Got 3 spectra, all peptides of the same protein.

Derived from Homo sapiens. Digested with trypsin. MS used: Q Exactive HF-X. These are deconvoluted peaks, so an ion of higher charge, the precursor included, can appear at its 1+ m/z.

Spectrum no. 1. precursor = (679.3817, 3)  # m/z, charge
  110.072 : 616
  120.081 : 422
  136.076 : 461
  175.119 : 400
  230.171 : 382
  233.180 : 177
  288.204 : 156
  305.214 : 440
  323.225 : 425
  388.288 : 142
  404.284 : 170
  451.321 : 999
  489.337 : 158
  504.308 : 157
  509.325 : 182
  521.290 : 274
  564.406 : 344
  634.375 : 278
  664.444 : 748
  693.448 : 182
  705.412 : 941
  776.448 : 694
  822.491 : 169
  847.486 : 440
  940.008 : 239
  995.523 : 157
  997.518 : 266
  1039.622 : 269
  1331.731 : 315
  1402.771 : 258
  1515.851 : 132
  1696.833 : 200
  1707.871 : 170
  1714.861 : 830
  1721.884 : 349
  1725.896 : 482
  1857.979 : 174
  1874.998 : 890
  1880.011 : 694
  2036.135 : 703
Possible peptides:
  [TMTpro]-SELAYEIFDK[TMTpro]GR - 0.99
What each peak is:
  110.072 : 616 = n/a
  120.081 : 422 = imm(F)
  136.076 : 461 = imm(Y)
  175.119 : 400 = y1
  230.171 : 382 = n/a
  233.180 : 177 = n/a
  288.204 : 156 = n/a
  305.214 : 440 = tag ion
  323.225 : 425 = n/a
  388.288 : 142 = n/a
  404.284 : 170 = n/a
  451.321 : 999 = n/a
  489.337 : 158 = n/a
  504.308 : 157 = n/a
  509.325 : 182 = n/a
  521.290 : 274 = b2
  564.406 : 344 = n/a
  634.375 : 278 = b3
  664.444 : 748 = y3
  693.448 : 182 = n/a
  705.412 : 941 = b4
  776.448 : 694 = n/a
  822.491 : 169 = n/a
  847.486 : 440 = n/a
  940.008 : 239 = n/a
  995.523 : 157 = n/a
  997.518 : 266 = b6
  1039.622 : 269 = y6
  1331.731 : 315 = y8
  1402.771 : 258 = y9
  1515.851 : 132 = y10
  1696.833 : 200 = n/a
  1707.871 : 170 = n/a
  1714.861 : 830 = n/a
  1721.884 : 349 = n/a
  1725.896 : 482 = n/a
  1857.979 : 174 = n/a
  1874.998 : 890 = n/a
  1880.011 : 694 = n/a
  2036.135 : 703 = precursor

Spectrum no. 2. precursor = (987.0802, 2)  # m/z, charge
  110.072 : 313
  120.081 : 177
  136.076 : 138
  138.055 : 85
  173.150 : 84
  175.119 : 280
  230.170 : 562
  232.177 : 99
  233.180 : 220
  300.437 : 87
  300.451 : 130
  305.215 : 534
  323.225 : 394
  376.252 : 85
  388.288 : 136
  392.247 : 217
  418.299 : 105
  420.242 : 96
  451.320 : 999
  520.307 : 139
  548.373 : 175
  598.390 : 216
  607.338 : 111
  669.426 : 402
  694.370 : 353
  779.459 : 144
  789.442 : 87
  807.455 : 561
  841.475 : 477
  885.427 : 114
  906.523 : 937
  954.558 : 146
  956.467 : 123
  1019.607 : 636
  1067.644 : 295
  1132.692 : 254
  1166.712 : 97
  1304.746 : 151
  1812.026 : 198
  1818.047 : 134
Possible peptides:
  [TMTpro]-SQSSLVLIGDAFK[TMTpro] - 0.99
What each peak is:
  110.072 : 313 = n/a
  120.081 : 177 = imm(F)
  136.076 : 138 = n/a
  138.055 : 85 = n/a
  173.150 : 84 = n/a
  175.119 : 280 = n/a
  230.170 : 562 = n/a
  232.177 : 99 = n/a
  233.180 : 220 = n/a
  300.437 : 87 = n/a
  300.451 : 130 = n/a
  305.215 : 534 = tag ion
  323.225 : 394 = n/a
  376.252 : 85 = n/a
  388.288 : 136 = n/a
  392.247 : 217 = b1
  418.299 : 105 = n/a
  420.242 : 96 = n/a
  451.320 : 999 = y1
  520.307 : 139 = b2
  548.373 : 175 = n/a
  598.390 : 216 = y2
  607.338 : 111 = b3
  669.426 : 402 = y3
  694.370 : 353 = b4
  779.459 : 144 = a5
  789.442 : 87 = b5-H2O
  807.455 : 561 = b5
  841.475 : 477 = y5
  885.427 : 114 = n/a
  906.523 : 937 = b6
  954.558 : 146 = y6
  956.467 : 123 = n/a
  1019.607 : 636 = b7
  1067.644 : 295 = y7
  1132.692 : 254 = b8
  1166.712 : 97 = y8
  1304.746 : 151 = b10
  1812.026 : 198 = n/a
  1818.047 : 134 = n/a

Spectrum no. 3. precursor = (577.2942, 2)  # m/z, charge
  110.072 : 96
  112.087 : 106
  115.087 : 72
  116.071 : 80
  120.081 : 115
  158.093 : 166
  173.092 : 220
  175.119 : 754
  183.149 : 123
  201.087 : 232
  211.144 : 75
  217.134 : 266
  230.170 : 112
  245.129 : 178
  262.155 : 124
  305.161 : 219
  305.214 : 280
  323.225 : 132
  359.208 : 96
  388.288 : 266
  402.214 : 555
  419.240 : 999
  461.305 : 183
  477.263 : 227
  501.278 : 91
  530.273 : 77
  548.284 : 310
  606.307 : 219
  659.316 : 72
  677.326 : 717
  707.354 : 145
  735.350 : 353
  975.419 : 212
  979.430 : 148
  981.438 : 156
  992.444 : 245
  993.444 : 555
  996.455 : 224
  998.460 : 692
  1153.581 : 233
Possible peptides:
  [TMTpro]-GDEEPFR - 0.95
What each peak is:
  110.072 : 96 = n/a
  112.087 : 106 = imm(R-NH3)
  115.087 : 72 = n/a
  116.071 : 80 = n/a
  120.081 : 115 = imm(F)
  158.093 : 166 = y1-NH3
  173.092 : 220 = n/a
  175.119 : 754 = y1
  183.149 : 123 = n/a
  201.087 : 232 = n/a
  211.144 : 75 = n/a
  217.134 : 266 = internal PF-CO
  230.170 : 112 = n/a
  245.129 : 178 = internal PF
  262.155 : 124 = n/a
  305.161 : 219 = y2-NH3
  305.214 : 280 = tag ion
  323.225 : 132 = n/a
  359.208 : 96 = n/a
  388.288 : 266 = n/a
  402.214 : 555 = y3-NH3
  419.240 : 999 = y3
  461.305 : 183 = n/a
  477.263 : 227 = b2
  501.278 : 91 = n/a
  530.273 : 77 = y4-H2O
  548.284 : 310 = y4
  606.307 : 219 = b3
  659.316 : 72 = y5-H2O
  677.326 : 717 = y5
  707.354 : 145 = a4
  735.350 : 353 = b4
  975.419 : 212 = n/a
  979.430 : 148 = n/a
  981.438 : 156 = n/a
  992.444 : 245 = n/a
  993.444 : 555 = n/a
  996.455 : 224 = n/a
  998.460 : 692 = n/a
  1153.581 : 233 = precursor

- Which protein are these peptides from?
  Myomesin-2 (MYOM2, P54296).

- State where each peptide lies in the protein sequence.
  GDEEPFR (251-257), SELAYEIFDKGR (1020-1031), SQSSLVLIGDAFK (1099-1111).

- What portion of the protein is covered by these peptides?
  32 of 1465 residues, which is 2%.